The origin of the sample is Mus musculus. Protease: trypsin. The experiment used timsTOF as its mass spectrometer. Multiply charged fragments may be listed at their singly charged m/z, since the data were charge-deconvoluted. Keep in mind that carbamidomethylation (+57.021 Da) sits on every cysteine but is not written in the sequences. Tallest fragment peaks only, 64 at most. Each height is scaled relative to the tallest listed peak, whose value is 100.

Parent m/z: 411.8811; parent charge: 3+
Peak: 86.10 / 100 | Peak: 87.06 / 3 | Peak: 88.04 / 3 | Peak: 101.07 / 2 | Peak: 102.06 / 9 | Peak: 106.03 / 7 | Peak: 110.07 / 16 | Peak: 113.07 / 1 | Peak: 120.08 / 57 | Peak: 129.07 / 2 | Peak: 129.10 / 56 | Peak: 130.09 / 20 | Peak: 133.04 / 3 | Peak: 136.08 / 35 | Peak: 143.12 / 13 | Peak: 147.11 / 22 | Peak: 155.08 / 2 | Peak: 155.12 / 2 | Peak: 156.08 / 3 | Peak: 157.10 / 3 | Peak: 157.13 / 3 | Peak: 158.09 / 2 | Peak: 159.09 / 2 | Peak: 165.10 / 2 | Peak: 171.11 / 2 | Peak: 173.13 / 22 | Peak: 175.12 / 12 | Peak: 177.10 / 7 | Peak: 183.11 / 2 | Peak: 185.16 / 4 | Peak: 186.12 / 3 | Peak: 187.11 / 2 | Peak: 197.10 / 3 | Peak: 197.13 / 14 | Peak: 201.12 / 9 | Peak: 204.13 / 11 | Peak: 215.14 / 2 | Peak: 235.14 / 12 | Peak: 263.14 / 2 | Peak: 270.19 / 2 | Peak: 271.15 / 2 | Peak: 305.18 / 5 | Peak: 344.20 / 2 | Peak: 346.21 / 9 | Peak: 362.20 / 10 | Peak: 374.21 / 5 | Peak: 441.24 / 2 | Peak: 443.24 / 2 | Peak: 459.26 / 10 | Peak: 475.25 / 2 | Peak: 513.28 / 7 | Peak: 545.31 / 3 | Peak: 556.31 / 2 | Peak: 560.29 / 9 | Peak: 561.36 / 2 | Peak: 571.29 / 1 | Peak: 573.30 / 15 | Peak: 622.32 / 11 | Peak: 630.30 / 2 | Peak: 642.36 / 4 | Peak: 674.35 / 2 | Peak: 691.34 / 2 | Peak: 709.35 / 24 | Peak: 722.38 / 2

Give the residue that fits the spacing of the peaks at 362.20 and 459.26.
The residue mass of proline (P) is 97.05, which matches the gap of 97.06.

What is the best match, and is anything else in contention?
NVLMYGPPGTGK
Assignment confidence: secure

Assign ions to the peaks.
86.10 imm. L/I; 129.10 y1-18; 136.08 imm. Y; 147.11 y1; 130.09 y1-17; 204.13 y2; 362.20 y4; 459.26 y5; 560.29 y11^2; 305.18 y3; 186.12 a2; 87.06 a1; 441.24 y5-18; 344.20 y4-18; 556.31 y6; 187.11 y2-17

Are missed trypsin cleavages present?
Missed sites: 0.

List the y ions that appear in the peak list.
y1, y2, y3, y4, y5, y6 and y11.